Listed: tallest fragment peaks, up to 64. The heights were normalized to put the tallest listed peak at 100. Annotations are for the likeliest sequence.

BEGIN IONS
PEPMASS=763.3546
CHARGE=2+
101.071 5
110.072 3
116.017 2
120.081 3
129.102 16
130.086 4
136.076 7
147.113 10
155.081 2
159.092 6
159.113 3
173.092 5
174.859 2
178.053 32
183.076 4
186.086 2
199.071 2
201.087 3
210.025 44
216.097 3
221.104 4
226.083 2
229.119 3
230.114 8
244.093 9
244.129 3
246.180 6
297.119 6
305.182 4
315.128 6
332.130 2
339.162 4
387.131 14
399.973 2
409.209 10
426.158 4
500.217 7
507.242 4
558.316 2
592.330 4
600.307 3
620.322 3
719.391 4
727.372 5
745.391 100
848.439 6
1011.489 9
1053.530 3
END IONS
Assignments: 129.102 is y1-H2O, 130.086 is y1-NH3, 136.076 is immonium Y, 147.113 is y1, 173.092 is a2, 183.076 is b2-H2O, 201.087 is b2, 297.119 is b3-H2O, 305.182 is y3, 315.128 is b3, 426.158 is b4-H2O, 507.242 is y5, 620.322 is y6, 719.391 is y7, 848.439 is y8, 1011.489 is y9
Interpretation: EANEAYEVLSDASK
Match confidence: near certain, 99%
Modified residues: none; Monoisotopic mass: 1524.6944 Da; Precursor error: +0.2 ppm; Backbone bonds with an ion: 9 of 13; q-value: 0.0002; Order not fixed by the main ion series: E1-A2, E4-A5, S10-D11, A12-S13

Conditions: Digestion enzyme: trypsin. Mass spectrometer: Orbitrap Fusion. Fragments with a clear isotope pattern were recalculated as singly charged ions.